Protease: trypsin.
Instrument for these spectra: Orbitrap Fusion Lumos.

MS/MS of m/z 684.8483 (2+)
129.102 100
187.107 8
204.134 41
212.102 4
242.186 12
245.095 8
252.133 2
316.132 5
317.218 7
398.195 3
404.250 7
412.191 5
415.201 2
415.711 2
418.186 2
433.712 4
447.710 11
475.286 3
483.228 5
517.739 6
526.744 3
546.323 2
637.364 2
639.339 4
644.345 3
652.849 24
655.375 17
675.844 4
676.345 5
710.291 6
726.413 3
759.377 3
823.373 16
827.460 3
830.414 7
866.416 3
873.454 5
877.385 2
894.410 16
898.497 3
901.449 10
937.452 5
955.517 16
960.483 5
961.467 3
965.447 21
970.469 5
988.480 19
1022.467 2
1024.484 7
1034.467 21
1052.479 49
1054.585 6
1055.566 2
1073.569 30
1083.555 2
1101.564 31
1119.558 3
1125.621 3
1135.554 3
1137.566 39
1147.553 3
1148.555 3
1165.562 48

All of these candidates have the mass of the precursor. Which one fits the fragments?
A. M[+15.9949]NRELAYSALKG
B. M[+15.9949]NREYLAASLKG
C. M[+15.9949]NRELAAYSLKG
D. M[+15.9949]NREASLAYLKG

Option B. Matches (b and y ions) = 9 for A, 16 for B, 9 for C and 6 for D.

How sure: near certain, 99%
Ions assigned: [(187.107, "y2-NH3"), (204.134, "y2"), (242.186, "LK internal"), (317.218, "y3"), (404.250, "y4"), (412.191, "b6^2"), (418.186, "b3"), (447.710, "b7^2"), (475.286, "y5"), (483.228, "b8^2"), (517.739, "b9-H2O^2"), (526.744, "b9^2"), (546.323, "y6"), (652.849, "prec-CH4SO^2"), (675.844, "prec-H2O^2"), (676.345, "prec-H2O^2+i"), (710.291, "b5"), (759.377, "b6-CH4SO"), (823.373, "b6"), (830.414, "b7-CH4SO"), (866.416, "a7"), (877.385, "b7-NH3"), (894.410, "b7"), (901.449, "b8-CH4SO"), (937.452, "a8"), (965.447, "b8"), (988.480, "b9-CH4SO"), (1024.484, "a9"), (1034.467, "b9-H2O"), (1052.479, "b9"), (1101.564, "b10-CH4SO"), (1137.566, "a10"), (1147.553, "b10-H2O"), (1148.555, "b10-H2O+i"), (1165.562, "b10")]
Probably co-isolated: M[+15.9949]PAVGATAPPVGSAK, charge 2, m/z 685.36; its peaks: b2 245.095, b3 316.132, b4 415.201, y7 655.375, y8 726.413, y9 827.460, y10 898.497, y11 955.517, y12 1054.585, y13 1125.621